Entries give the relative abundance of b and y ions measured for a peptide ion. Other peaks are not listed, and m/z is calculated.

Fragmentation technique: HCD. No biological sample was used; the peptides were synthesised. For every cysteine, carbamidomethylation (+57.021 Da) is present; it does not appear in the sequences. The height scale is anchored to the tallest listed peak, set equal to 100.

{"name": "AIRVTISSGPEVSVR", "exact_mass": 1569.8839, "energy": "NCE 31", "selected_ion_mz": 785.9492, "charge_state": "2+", "m_z": [175.12, 185.13, 341.23, 460.29, 693.89, 743.40, 750.43, 828.49, 830.44, 885.52, 917.47, 1030.55, 1111.61, 1131.60, 1210.68, 1230.67, 1297.71, 1396.78], "y": [100.00, 15.58, 37.50, 64.31, 17.76, 23.84, 11.18, 14.88, 27.08, 23.34, 56.20, 28.56, 67.04, 54.35, 17.76, 61.67, 14.71, 29.49], "label": ["y1", "b2", "b3", "y4", "y13^2", "y7", "y14^2", "b8", "y8", "b9", "y9", "y10", "b11", "y11", "b12", "y12", "b13", "b14"]}

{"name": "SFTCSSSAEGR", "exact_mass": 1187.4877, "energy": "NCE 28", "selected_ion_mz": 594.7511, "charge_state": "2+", "m_z": [175.12, 232.14, 235.11, 336.16, 361.18, 427.18, 432.22, 477.70, 496.19, 519.25, 551.24, 583.22, 606.28, 670.25, 693.32, 853.35, 954.39, 1101.46], "y": [3.07, 17.20, 51.27, 20.62, 8.31, 16.77, 11.87, 62.50, 2.88, 23.46, 5.21, 2.03, 45.58, 0.38, 100.00, 68.60, 84.86, 0.27], "label": ["y1", "y2", "b2", "b3", "y3", "y8^2", "y4", "y9^2", "b4", "y5", "y10^2", "b5", "y6", "b6", "y7", "y8", "y9", "y10"]}

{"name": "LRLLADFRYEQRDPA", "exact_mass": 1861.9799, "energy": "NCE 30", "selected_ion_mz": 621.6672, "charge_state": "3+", "m_z": [187.11, 270.19, 493.30, 496.36, 586.29, 591.29, 639.35, 682.42, 684.32, 715.34, 740.86, 797.40, 878.40], "y": [4.05, 0.85, 1.44, 0.46, 3.66, 100.00, 3.08, 53.66, 1.02, 0.62, 1.66, 4.93, 2.15], "label": ["y2", "b2", "b8^2", "b4", "y5", "y9^2", "b10^2", "b6", "y11^2", "y6", "y12^2", "y13^2", "y7"]}

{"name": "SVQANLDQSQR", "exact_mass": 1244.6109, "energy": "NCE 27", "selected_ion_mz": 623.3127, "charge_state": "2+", "m_z": [175.12, 187.11, 303.18, 315.17, 386.20, 390.21, 430.71, 500.25, 518.27, 530.26, 579.80, 613.33, 633.30, 728.36, 746.38, 860.42, 931.46, 1059.52], "y": [9.63, 36.04, 7.08, 47.44, 18.23, 23.91, 3.77, 6.05, 31.62, 52.98, 3.21, 11.30, 76.51, 2.01, 39.65, 75.93, 100.00, 48.73], "label": ["y1", "b2", "y2", "b3", "b4", "y3", "y7^2", "b5", "y4", "y9^2", "y10^2", "b6", "y5", "b7", "y6", "y7", "y8", "y9"]}

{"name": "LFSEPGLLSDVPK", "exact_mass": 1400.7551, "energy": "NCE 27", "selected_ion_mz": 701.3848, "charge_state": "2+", "m_z": [147.11, 244.17, 261.16, 343.23, 348.19, 458.26, 463.27, 477.23, 527.79, 545.29, 644.84, 658.38, 744.39, 771.46, 828.48, 857.48, 925.54, 1054.58, 1059.54, 1141.61, 1158.60, 1288.68], "y": [1.97, 17.00, 34.91, 4.52, 11.71, 2.33, 32.50, 9.32, 1.13, 8.42, 2.29, 7.28, 2.23, 1.86, 5.60, 1.12, 100.00, 7.10, 1.44, 52.20, 3.66, 4.14], "label": ["y1", "y2", "b2", "y3", "b3", "y4", "y9^2", "b4", "y10^2", "y5", "y12^2", "y6", "b7", "y7", "y8", "b8", "y9", "y10", "b10", "y11", "b11", "y12"]}

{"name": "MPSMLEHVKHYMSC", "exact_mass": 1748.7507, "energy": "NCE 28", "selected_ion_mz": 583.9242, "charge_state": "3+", "m_z": [179.05, 229.10, 266.08, 316.13, 397.12, 413.68, 462.71, 531.24, 560.18, 595.76, 652.30, 677.33, 689.30, 717.82, 742.85, 761.34, 786.36, 809.86, 825.34, 826.36, 924.41, 1053.52, 1061.47, 1190.51, 1303.59, 1353.64], "y": [37.26, 5.82, 38.65, 7.82, 6.08, 1.18, 2.89, 6.05, 3.50, 2.74, 7.90, 27.05, 1.39, 8.63, 5.45, 47.61, 3.44, 100.00, 8.59, 4.19, 5.29, 2.49, 5.36, 2.25, 1.60, 1.99], "label": ["y1", "b2", "y2", "b3", "y3", "b7^2", "y7^2", "y8^2", "y4", "y9^2", "y10^2", "b11^2", "b6", "y11^2", "b12^2", "y12^2", "b13^2", "y13^2", "y6", "b7", "y7", "b9", "y8", "y9", "y10", "b11"]}

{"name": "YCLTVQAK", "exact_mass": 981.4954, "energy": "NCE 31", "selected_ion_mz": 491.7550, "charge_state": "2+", "m_z": [147.11, 218.15, 324.10, 346.21, 410.22, 437.19, 445.28, 538.23, 546.32, 659.41, 819.44], "y": [4.93, 11.50, 38.06, 16.77, 6.57, 2.53, 19.49, 0.64, 52.54, 100.00, 40.33], "label": ["y1", "y2", "b2", "y3", "y7^2", "b3", "y4", "b4", "y5", "y6", "y7"]}

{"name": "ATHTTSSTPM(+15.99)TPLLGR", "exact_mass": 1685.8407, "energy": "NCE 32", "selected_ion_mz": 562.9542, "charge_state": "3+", "m_z": [173.09, 175.12, 232.14, 278.18, 300.14, 310.15, 328.71, 345.22, 394.18, 411.20, 442.71, 450.75, 458.31, 501.28, 512.25, 516.23, 555.36, 566.75, 599.28, 615.28, 656.41, 686.31, 787.36, 803.44, 900.50, 1031.45, 1132.49], "y": [1.74, 3.63, 7.69, 21.47, 1.64, 10.44, 3.57, 12.31, 1.09, 15.87, 0.93, 57.32, 12.20, 0.98, 6.97, 0.85, 100.00, 0.62, 11.97, 1.27, 41.94, 4.30, 10.31, 10.72, 9.47, 1.41, 0.87], "label": ["b2", "y1", "y2", "y5^2", "b6^2", "b3", "y6^2", "y3", "b8^2", "b4", "b9^2", "y8^2", "y4", "y9^2", "b5", "b10^2", "y5", "b11^2", "b6", "b12^2", "y6", "b7", "b8", "y7", "y8", "b10", "b11"]}

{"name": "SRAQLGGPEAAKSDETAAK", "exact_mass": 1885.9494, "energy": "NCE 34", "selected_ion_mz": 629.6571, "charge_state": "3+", "m_z": [145.10, 147.11, 218.15, 222.12, 244.14, 278.66, 289.19, 307.17, 315.18, 335.69, 384.21, 390.23, 425.22, 443.24, 448.73, 460.74, 484.25, 496.26, 519.28, 519.77, 556.32, 560.78, 583.82, 609.30, 613.34, 627.33, 634.30, 637.81, 666.33, 670.36, 684.85, 721.34, 722.87, 749.37, 767.42, 786.90, 799.89, 822.42, 835.41, 849.43, 870.93, 896.46, 920.47, 967.50, 991.51, 1038.53, 1120.55, 1166.63, 1217.60, 1368.69], "y": [1.02, 46.39, 39.09, 0.87, 5.15, 0.42, 13.26, 1.74, 4.22, 8.09, 9.93, 16.71, 19.67, 19.84, 23.02, 11.96, 9.53, 16.33, 13.70, 2.63, 22.67, 1.06, 1.63, 15.28, 30.81, 7.66, 12.82, 5.14, 6.73, 100.00, 12.94, 68.99, 3.12, 10.13, 1.73, 0.73, 4.97, 3.58, 7.17, 31.08, 4.62, 45.09, 23.03, 24.83, 15.66, 38.40, 4.76, 2.75, 1.39, 0.57], "label": ["y3^2", "y1", "y2", "b4^2", "b2", "b5^2", "y3", "b6^2", "b3", "b7^2", "b8^2", "y4", "y8^2", "b4", "b9^2", "y9^2", "b10^2", "y10^2", "y5", "b11^2", "b5", "y11^2", "b12^2", "y12^2", "b6", "b13^2", "y6", "y13^2", "y14^2", "b7", "b14^2", "y7", "y15^2", "b15^2", "b8", "y16^2", "b16^2", "y17^2", "b17^2", "y8", "b18^2", "b9", "y9", "b10", "y10", "b11", "y11", "b12", "y12", "b14"]}

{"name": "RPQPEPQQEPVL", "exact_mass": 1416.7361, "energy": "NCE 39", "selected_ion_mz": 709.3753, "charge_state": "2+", "m_z": [132.10, 231.17, 254.16, 328.22, 353.19, 382.22, 417.22, 457.27, 479.27, 481.25, 545.77, 594.29, 608.32, 705.37, 810.44, 833.43, 961.48, 1090.53, 1286.65], "y": [2.01, 21.12, 27.08, 43.48, 2.44, 28.34, 7.07, 0.81, 2.61, 9.13, 7.03, 0.58, 100.00, 8.58, 0.78, 50.39, 23.36, 63.13, 0.94], "label": ["y1", "y2", "b2", "y3", "b6^2", "b3", "b7^2", "y4", "b4", "b8^2", "b9^2", "b10^2", "b5", "b6", "y7", "b7", "b8", "b9", "b11"]}

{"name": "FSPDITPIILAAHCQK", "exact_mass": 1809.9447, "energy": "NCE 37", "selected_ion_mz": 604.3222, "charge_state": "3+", "m_z": [147.11, 235.11, 275.17, 286.63, 322.15, 357.67, 414.21, 435.20, 470.76, 527.30, 572.26, 575.82, 626.35, 643.30, 714.34, 740.40, 827.42, 940.50, 1053.59, 1150.64, 1251.69], "y": [8.28, 25.15, 5.08, 9.09, 7.02, 11.15, 12.90, 53.47, 10.03, 5.58, 72.56, 53.12, 18.24, 57.13, 100.00, 2.00, 99.61, 70.75, 15.36, 91.16, 16.55], "label": ["y1", "b2", "y2", "y4^2", "y5^2", "y6^2", "y7^2", "y3", "y8^2", "y9^2", "y4", "y10^2", "y11^2", "y5", "y6", "y13^2", "y7", "y8", "y9", "y10", "y11"]}

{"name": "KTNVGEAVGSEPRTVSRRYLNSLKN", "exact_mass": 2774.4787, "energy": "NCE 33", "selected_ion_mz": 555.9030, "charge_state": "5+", "m_z": [133.06, 261.16, 315.17, 344.19, 426.23, 443.26, 461.27, 500.28, 568.66, 575.31, 629.33, 659.69, 692.72, 700.36, 716.39, 734.40, 759.41, 772.41, 778.42, 811.44], "y": [100.00, 12.57, 15.36, 17.70, 7.38, 6.30, 6.48, 10.13, 10.94, 6.42, 31.63, 81.88, 46.64, 27.75, 52.25, 21.24, 15.19, 11.48, 77.86, 29.92], "label": ["y1", "y2", "b6^2", "b3", "y7^2", "b4", "y4", "b5", "y14^3", "y5", "b6", "y17^3", "y18^3", "b7", "y19^3", "b20^3", "y20^3", "b21^3", "y21^3", "y22^3"]}